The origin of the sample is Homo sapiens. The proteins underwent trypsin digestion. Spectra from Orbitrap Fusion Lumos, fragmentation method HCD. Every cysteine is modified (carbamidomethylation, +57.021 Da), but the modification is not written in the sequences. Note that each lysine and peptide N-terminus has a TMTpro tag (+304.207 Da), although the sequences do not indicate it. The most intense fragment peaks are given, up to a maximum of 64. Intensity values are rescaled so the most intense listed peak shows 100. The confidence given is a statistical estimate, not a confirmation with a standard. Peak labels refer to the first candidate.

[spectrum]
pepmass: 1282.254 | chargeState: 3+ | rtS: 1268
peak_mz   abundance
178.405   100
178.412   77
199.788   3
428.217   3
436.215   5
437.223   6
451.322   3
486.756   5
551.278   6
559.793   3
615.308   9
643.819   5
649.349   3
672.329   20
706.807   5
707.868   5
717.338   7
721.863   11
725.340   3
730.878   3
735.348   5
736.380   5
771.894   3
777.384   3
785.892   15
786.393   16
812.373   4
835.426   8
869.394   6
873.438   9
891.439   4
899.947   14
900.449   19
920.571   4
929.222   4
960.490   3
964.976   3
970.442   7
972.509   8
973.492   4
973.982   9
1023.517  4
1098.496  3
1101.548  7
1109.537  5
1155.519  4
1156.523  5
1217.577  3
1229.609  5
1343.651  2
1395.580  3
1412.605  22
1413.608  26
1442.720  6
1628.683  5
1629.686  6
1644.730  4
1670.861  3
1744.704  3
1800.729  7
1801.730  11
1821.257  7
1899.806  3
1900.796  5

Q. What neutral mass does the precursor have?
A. M = (m/z − 1.00728) × 3 = 3843.740 Da.

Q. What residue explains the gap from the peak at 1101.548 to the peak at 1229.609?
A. Between the peaks lies a gap of 128.061, matching glutamine (Q), for which the residue mass is 128.059.

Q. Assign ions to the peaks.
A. 428.22 b5-H2O 2+, 436.22 y4, 437.22 b5 2+, 486.76 b6 2+, 551.28 b7 2+, 615.31 b8 2+, 643.82 b9 2+, 649.35 b3, 672.33 b10 2+, 706.81 y14 2+, 721.86 b11 2+, 725.34 y7, 736.38 b4, 777.38 b12-NH3 2+, 785.89 b12 2+, 786.39 b12 2+ isotope, 812.37 y8, 835.43 b13 2+, 869.39 y9, 873.44 b5, 891.44 b14-NH3 2+, 899.95 b14 2+, 900.45 b14 2+ isotope, 964.98 b15-NH3 2+, 970.44 y10, 972.51 b6, 1098.50 y11, 1101.55 b7, 1155.52 y12, 1156.52 y12 isotope, 1229.61 b8, 1343.65 b10, 1395.58 y14-NH3, 1412.61 y14, 1413.61 y14 isotope, 1442.72 b11, 1628.68 y16, 1629.69 y16 isotope, 1800.73 y18, 1801.73 y18 isotope, 1899.81 y19, 1900.80 y19 isotope

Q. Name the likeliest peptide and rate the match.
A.
1. SEQSHVEQGGVQVEFVGDSEPCGQTGSTSTSSSR: 0.99

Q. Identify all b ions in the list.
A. b3, b4, b5, b6, b7, b8, b9, b10, b11, b12, b13 and b14.

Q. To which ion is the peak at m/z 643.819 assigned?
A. At m/z 643.819: b9 2+, corresponding to the first 9 residues (SEQSHVEQG), charge 2+.

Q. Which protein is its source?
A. MORC family CW-type zinc finger protein 3 (MORC3, Q14149), residues 598 to 631.

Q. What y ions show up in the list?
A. y4, y7, y8, y9, y10, y11, y12, y14, y16, y18 and y19.